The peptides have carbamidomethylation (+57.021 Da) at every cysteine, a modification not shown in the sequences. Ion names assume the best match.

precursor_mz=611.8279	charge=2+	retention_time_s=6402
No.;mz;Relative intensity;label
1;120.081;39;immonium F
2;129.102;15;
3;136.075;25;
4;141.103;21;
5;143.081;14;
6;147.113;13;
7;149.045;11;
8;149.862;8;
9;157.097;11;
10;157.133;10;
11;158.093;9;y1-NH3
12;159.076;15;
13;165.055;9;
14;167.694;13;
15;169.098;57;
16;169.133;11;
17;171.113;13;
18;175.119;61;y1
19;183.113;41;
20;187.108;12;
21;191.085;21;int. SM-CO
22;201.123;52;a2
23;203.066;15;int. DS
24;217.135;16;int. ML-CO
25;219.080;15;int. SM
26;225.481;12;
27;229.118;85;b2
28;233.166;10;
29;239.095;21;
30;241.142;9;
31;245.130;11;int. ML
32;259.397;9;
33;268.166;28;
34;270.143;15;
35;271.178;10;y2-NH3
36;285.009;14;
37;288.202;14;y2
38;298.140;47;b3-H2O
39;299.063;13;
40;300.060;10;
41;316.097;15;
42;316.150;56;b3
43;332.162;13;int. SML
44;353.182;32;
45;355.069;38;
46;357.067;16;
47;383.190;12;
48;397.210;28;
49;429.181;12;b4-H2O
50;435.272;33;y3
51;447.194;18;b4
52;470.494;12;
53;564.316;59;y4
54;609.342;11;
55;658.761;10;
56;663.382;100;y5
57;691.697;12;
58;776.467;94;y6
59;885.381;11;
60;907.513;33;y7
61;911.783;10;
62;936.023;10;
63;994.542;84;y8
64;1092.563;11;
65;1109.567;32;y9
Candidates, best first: {"LDSMLVEFIR": "99%"}
Modifications: none | Calculated mass: 1221.6427 Da | Backbone bonds with an ion: 9 of 9 | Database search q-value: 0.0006

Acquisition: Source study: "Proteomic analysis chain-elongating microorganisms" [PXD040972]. Recorded for this sample: organism: Clostridium kluyveri-dominated enrichment culture; material: cell pellet; medium: mineral medium. Proteolytic enzyme: trypsin. Spectra from Q Exactive, fragmentation method HCD.